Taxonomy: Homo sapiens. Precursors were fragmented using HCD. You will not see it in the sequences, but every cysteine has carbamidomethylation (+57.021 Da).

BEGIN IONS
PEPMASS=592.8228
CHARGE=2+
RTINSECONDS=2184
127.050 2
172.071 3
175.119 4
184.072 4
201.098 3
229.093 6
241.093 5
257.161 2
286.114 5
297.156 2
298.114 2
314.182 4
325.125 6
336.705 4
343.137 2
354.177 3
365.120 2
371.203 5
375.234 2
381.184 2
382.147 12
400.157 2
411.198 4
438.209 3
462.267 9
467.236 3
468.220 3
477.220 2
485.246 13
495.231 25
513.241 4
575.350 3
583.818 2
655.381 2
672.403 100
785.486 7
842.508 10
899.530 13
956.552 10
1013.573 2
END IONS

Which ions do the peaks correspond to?
172.071 (b3); 175.119 (y1); 201.098 (a4); 229.093 (b4); 257.161 (y2-NH3); 286.114 (b5); 325.125 (b6-H2O); 343.137 (b6); 375.234 (y3); 382.147 (b7-H2O); 400.157 (b7); 462.267 (y4); 485.246 (a8); 495.231 (b8-H2O); 513.241 (b8); 575.350 (y5); 583.818 (precursor-H2O²⁺); 655.381 (y6-NH3); 672.403 (y6); 785.486 (y7); 842.508 (y8); 899.530 (y9); 956.552 (y10); 1013.573 (y11)

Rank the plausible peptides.
GGGGGGGLPISTVR
Match confidence: very strong

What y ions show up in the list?
y1, y3, y4, y5, y6, y7, y8, y9, y10 and y11.

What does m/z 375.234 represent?
The ion y3 gives the peak at m/z 375.234; it corresponds to the last 3 residues (TVR), charge 1+.

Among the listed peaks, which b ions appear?
b3, b4, b5, b6, b7 and b8.

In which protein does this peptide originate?
Cyclin-dependent kinase 4 (CDK4, P11802), residues 42 to 55.